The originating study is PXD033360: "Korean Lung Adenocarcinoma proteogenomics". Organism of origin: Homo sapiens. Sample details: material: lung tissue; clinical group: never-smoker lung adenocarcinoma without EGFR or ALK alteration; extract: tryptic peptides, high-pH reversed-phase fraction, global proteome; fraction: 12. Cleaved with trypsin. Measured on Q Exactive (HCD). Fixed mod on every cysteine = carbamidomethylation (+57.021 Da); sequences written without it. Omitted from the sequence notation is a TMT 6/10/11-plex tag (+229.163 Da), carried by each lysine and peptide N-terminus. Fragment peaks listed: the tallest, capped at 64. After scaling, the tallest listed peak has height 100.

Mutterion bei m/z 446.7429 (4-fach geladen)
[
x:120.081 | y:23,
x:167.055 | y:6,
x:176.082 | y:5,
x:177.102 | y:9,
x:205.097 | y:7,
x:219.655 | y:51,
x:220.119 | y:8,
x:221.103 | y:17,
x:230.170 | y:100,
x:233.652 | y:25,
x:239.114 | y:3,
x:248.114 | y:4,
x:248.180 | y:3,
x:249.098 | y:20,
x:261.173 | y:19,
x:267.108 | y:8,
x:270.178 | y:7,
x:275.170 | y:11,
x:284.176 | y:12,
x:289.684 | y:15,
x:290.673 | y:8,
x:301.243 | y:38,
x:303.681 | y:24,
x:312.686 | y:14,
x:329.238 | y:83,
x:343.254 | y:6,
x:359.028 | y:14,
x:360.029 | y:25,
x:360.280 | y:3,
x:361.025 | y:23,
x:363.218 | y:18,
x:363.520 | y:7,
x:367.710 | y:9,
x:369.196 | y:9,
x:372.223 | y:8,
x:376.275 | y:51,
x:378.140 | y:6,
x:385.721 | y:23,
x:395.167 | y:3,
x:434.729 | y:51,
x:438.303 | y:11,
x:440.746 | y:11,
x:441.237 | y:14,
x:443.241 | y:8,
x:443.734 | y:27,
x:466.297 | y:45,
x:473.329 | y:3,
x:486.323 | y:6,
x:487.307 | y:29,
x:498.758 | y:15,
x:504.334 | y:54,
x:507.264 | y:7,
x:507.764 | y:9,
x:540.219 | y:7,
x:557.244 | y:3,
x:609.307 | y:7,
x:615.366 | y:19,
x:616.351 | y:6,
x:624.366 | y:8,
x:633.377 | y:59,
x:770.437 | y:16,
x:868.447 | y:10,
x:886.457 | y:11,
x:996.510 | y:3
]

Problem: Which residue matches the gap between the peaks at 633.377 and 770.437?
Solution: Observed difference: 137.060. Matching residue: histidine (H). Residue mass: 137.059.

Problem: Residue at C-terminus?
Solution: Lysine (K).

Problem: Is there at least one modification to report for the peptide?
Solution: No, nothing to report.

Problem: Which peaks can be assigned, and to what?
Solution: y1 +K at 376.275, y2 +Q at 504.334, y3 +E at 633.377, y4 +H at 770.437, y4(2+) at 385.721, y6(2+) +DQ at 507.264, y8(2+) +GF at 609.307, b1 +V at 329.238, b2 +H at 466.297, b2(2+) at 233.652, b3(2+) +T at 284.176, b4 +G at 624.366, b4(2+) at 312.686, b6 +FD at 886.457, b6(2+) at 443.734, b7(2+) +Q at 507.764, y2-H2O at 486.323, y2-NH3 at 487.307, y3-H2O at 615.366, y3-NH3 at 616.351, y5-H2O(2+) at 440.746, y5-NH3(2+) at 441.237, b3-H2O(2+) at 275.170, b4-H2O(2+) at 303.681, b6-H2O at 868.447, b6-H2O(2+) at 434.729, b7-H2O at 996.510, b7-H2O(2+) at 498.758, a1 at 301.243, a2 at 438.303, GF-CO internal at 177.102, GF internal at 205.097, HT-H2O internal at 221.103, HT internal at 239.114, HE-H2O internal at 249.098, HE internal at 267.108, QHE internal at 395.167, Imm-F at 120.081, whole tag at 230.170

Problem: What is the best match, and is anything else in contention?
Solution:
1. VHTGFDQHEQK [very strong, 99%]

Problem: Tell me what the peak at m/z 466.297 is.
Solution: The peak at m/z 466.297 is assigned to b2, which represents the first 2 residues (VH), charge 1+.

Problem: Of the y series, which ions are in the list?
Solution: y1, y2, y3, y4, y6 and y8.

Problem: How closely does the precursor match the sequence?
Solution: m/z calculated: 446.7427. Resulting error: +0.3 ppm.